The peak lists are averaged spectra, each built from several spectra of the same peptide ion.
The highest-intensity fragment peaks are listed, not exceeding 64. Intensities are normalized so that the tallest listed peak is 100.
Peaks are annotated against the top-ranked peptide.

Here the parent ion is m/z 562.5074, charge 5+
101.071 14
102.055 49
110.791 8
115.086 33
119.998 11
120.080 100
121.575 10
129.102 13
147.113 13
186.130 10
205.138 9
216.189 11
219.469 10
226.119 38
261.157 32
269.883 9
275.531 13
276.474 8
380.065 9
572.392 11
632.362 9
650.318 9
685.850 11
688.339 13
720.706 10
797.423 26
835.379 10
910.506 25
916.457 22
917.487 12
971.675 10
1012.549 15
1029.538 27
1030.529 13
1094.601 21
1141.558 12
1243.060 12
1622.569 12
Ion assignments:
mz,ion
101.071,Q immonium
102.055,E immonium
120.080,F immonium
129.102,y1-H2O
147.113,y1
226.119,PQ internal
261.157,y2
688.339,b6
797.423,y7
910.506,y8
916.457,b8
1029.538,b9
1030.529,b9 13C
Sequence: M[+15.9949]KQIGNVELPQEAFLAILHVGKDNK, probability 0.90
Mods: oxidation on M1 | Theoretical neutral mass: 2807.5004 Da | Share of listed intensity explained: 57% | From protein: Elongation factor 4 (lepA, P60785) | Location: 575-599 | Organism: Escherichia coli

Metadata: The sample under study is from Escherichia coli. For these spectra the fragmentation method was HCD.